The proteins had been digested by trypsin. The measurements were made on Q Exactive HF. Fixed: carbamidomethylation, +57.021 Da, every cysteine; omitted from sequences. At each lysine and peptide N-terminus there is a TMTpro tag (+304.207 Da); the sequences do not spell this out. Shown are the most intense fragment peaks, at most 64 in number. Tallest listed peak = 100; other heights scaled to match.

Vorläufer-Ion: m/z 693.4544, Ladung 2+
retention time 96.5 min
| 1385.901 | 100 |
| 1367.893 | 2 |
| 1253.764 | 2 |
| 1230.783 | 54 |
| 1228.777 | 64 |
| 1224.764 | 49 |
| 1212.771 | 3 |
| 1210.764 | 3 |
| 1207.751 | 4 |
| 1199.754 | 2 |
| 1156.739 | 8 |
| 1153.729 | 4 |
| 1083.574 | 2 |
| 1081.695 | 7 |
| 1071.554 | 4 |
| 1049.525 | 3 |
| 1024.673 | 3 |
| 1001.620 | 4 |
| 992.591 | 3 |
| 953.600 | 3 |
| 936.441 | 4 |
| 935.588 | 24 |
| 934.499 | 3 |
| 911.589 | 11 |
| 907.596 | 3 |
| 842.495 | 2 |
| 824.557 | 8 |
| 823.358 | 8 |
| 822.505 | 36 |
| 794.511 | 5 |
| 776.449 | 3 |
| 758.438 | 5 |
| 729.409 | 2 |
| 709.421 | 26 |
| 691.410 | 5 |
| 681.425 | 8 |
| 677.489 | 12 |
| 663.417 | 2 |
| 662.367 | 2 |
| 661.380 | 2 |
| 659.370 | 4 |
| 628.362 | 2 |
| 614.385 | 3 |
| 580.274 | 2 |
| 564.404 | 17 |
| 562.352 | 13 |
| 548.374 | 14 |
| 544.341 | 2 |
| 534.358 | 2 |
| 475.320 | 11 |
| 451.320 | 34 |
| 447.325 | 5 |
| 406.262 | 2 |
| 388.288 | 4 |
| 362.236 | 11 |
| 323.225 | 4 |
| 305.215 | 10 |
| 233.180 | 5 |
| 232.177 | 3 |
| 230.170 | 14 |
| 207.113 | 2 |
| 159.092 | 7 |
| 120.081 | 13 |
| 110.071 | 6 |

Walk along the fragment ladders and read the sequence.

The 2+ precursor at m/z 693.4544 corresponds to a neutral mass of 1384.894 Da.

y series | from C-terminus | start H2O + H+ (19.018):
y1 451.320: +432.302 = K(+304.21)
y2 564.404: +113.084 = L/I
y3 677.489: +113.085 = L/I
y4 824.557: +147.068 = F
y5 911.589: +87.032 = S
y6 1024.673: +113.084 = L/I
The last y ion falls 361.23 short of MH+, which corresponds to G with the terminal +304.21

In the b series, reading runs from the N-terminus and begins at a proton (1.007):
b1 362.236: +361.229 = G with the terminal +304.21
b2 475.320: +113.084 = L/I
b3 562.352: +87.032 = S
b4 709.421: +147.069 = F
b5 822.505: +113.084 = L/I
b6 935.588: +113.083 = L/I
Final b -> MH+ less water: 432.30 = K(+304.21)

We match the spectrum to GLSFLLK, calculated mass 1384.894 Da. The masses do not tell L from I, so that choice is not read from the ladders.

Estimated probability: 90%
Other possibilities: GISFIIK (prob. 10%)
What each peak is (top candidate): [(120.081, "Imm-F"), (305.215, "cleaved tag"), (362.236, "b1"), (447.325, "a2"), (451.320, "y1"), (475.320, "b2"), (534.358, "a3"), (544.341, "b3-H2O"), (562.352, "b3"), (564.404, "y2"), (677.489, "y3"), (681.425, "a4"), (691.410, "b4-H2O"), (709.421, "b4"), (794.511, "a5"), (822.505, "b5"), (824.557, "y4"), (907.596, "a6"), (911.589, "y5"), (935.588, "b6"), (1024.673, "y6"), (1385.901, "parent")]